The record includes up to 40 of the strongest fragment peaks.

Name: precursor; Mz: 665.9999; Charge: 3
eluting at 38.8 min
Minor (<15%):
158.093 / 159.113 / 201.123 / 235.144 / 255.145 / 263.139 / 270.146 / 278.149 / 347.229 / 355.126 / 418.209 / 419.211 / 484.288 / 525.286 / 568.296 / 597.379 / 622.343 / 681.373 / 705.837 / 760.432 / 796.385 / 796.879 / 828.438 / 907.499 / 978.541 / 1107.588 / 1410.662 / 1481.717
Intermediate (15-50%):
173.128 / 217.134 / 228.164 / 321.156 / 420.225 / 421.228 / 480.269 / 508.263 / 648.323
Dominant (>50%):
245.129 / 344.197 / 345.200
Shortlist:
1. LSSVQAGDMEAFYLHSLK | 99%
Molecular formula: C89H138N22O28S; Precursor mass error: +0.4 ppm; Backbone bonds with an ion: 10 of 17; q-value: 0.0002; Species: Equus caballus; Order taken from the database: L1-S2, S3-Q5, G7-M9, S16-K18
Labelled peaks:
a(2)	173.128
y(8)	978.541
b(3)-H2O	270.146
y(4)	484.288
y(14)-NH3²⁺	796.879
y(6)	760.432
y(7)	907.499
y(12)	1410.662
b(2)	201.123
y(9)	1107.588
y(14)-H2O²⁺	796.385
y(5)	597.379
y(13)	1481.717
y(12)²⁺	705.837
y(3)	347.229

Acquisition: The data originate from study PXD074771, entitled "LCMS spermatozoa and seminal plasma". Taxon: Equus caballus. The sample: material: seminal plasma. Digestion enzyme: trypsin. Run on Q Exactive HF, fragmented with HCD.